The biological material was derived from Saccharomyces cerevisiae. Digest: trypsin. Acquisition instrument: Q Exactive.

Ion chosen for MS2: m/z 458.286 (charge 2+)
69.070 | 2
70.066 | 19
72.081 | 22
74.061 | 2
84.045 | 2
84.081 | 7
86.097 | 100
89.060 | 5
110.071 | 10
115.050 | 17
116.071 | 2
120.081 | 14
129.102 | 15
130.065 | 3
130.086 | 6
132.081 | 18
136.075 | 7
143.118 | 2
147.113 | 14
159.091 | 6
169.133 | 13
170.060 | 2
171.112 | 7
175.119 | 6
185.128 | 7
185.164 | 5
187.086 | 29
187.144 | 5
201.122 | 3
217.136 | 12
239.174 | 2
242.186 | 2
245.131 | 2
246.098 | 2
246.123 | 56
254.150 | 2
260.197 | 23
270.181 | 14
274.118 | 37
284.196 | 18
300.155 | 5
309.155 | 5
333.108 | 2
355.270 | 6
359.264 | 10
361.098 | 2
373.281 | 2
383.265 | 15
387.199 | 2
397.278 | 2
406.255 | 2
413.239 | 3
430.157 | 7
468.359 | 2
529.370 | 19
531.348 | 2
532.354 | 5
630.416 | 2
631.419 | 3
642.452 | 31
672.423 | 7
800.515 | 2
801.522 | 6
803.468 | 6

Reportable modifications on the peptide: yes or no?
No modifications to list.

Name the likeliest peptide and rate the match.
SWIAVVIK 0.98

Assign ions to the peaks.
86.097 [immonium L/I], 246.123 [a2], 274.118 [b2], 642.452 [y6], 260.197 [y2], 72.081 [immonium V], 529.370 [y5], 284.196 [internal-IAV], 129.102 [y1-H2O], 383.265 [internal-IAVV], 147.113 [y1], 270.181 [internal-AVV], 359.264 [y3], 185.128 [internal-IA], 171.112 [internal-AV], 84.081 [immonium K-NH3], 130.086 [y1-NH3], 159.091 [immonium W], 143.118 [internal-AV-CO], 387.199 [b3], 406.255 [y7-NH3++], 242.186 [y2-H2O]

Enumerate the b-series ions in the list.
b2 and b3.

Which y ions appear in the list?
y1, y2, y3, y5 and y6.

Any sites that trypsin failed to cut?
No missed sites.